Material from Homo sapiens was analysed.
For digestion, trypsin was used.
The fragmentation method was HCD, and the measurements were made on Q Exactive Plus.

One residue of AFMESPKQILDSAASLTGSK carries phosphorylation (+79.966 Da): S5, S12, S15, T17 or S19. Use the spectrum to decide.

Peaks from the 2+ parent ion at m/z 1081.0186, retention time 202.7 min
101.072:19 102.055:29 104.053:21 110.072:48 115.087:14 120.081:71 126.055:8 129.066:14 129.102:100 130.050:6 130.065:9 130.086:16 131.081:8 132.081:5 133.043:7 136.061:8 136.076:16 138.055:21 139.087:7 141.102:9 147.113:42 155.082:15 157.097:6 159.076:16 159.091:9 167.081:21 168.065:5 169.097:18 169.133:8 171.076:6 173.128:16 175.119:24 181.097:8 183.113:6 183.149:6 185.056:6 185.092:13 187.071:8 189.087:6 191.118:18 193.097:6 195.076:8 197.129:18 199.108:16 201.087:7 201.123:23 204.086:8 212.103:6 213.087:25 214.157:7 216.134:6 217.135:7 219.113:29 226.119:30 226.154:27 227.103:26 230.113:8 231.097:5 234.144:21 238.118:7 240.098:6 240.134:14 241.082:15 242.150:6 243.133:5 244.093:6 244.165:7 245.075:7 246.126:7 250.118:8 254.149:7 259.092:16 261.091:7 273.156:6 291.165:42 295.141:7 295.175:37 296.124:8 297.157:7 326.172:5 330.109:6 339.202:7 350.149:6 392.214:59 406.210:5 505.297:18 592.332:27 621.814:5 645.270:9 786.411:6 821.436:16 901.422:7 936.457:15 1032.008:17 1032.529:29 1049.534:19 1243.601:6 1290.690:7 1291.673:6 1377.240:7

The evidence from y_9 at 821.436, y_10 at 936.457 and y_13 at 1290.690 fits S5 and not S12. Looking at y_6 at 592.332, y_9 at 821.436 and y_10 at 936.457, the match is with S5, not with S15. ion(s): y_4 at 392.214, y_5 at 505.297 and y_6 at 592.332 | fits: S5 | does not fit: T17. The modification is placed on S5, which gives AFMES[+79.9663]PKQILDSAASLTGSK.

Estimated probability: 99%
Fragment annotation:
- y_1, 147.113
- y_2, 234.144
- y_3, 291.165
- y_4, 392.214
- y_5, 505.297
- y_6, 592.332
- y_9, 821.436
- y_10, 936.457
- y_13, 1290.690
- b_2, 219.113
- b_3, 350.149
- y_1-H2O, 129.102
- y_1-NH3, 130.086
- y_2-H2O, 216.134
- y_3-H2O, 273.156
- y_11-NH3, 1032.529
- b_6-H3PO4, 645.270
- b_8-H3PO4, 901.422
- b_11-H3PO4^2+, 621.814
- a_2, 191.118
- int SAA-H2O, 212.103
- int SAA, 230.113
- immonium Q, 101.072
- immonium E, 102.055
- immonium M, 104.053
- immonium F, 120.081